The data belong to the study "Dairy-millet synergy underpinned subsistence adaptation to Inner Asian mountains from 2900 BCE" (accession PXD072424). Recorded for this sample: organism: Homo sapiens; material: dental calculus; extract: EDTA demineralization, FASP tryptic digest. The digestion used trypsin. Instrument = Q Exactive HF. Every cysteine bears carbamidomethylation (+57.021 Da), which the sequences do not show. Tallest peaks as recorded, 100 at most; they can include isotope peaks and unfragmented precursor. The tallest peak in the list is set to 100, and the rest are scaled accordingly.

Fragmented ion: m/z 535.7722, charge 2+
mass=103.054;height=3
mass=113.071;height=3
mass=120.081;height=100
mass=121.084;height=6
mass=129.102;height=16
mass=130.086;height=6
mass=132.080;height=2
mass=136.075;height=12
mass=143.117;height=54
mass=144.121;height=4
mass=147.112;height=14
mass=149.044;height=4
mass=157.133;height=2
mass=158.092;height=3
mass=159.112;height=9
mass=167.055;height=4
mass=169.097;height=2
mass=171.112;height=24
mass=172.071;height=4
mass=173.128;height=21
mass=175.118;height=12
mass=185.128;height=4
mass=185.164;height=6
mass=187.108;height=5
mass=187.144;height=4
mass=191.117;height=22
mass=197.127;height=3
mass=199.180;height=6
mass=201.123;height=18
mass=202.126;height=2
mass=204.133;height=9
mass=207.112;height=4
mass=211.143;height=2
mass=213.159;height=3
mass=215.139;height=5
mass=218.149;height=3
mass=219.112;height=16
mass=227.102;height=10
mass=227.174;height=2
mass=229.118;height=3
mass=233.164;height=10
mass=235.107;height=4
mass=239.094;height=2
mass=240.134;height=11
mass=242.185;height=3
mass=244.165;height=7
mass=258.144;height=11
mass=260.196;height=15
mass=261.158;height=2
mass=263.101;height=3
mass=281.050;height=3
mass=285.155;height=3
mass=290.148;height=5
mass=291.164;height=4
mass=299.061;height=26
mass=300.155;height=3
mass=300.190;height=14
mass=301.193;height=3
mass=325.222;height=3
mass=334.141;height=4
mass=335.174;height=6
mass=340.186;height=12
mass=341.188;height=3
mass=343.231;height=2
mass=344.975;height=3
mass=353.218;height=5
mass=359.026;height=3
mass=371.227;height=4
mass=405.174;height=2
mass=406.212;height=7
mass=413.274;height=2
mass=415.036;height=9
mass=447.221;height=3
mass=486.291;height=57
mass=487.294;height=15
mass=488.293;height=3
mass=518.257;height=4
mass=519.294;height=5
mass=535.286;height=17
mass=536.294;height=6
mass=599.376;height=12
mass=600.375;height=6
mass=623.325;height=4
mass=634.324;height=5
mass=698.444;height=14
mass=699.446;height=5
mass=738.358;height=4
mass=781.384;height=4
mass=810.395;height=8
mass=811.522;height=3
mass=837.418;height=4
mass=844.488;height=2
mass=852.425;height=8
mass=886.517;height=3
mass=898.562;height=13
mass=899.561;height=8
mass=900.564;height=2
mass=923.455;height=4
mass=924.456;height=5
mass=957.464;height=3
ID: FAAFDIAMGK
Confidence: 0.99
Alternative assignments: -
Modifications: none; Error: +3.0 ppm; Intensity explained: 30%; Bond coverage: 9 of 9; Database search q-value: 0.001; Measured neutral mass: 1069.530 Da; Order taken from the database: none
Interpreted peaks: imm F = 120.081, imm F+i = 121.084, y1-H2O = 129.102, y1-NH3 = 130.086, y1 = 147.112, y2-NH3 = 187.108, a2 = 191.117, y2 = 204.133, b2 = 219.112, b3 = 290.148, int. DIA = 300.155, int. AFD = 334.141, y3 = 335.174, int. AAFD = 405.174, y4 = 406.212, int. AFDI = 447.221, y5 = 519.294, y6 = 634.324, y7 = 781.384, y8 = 852.425, y9 = 923.455, y9+i = 924.456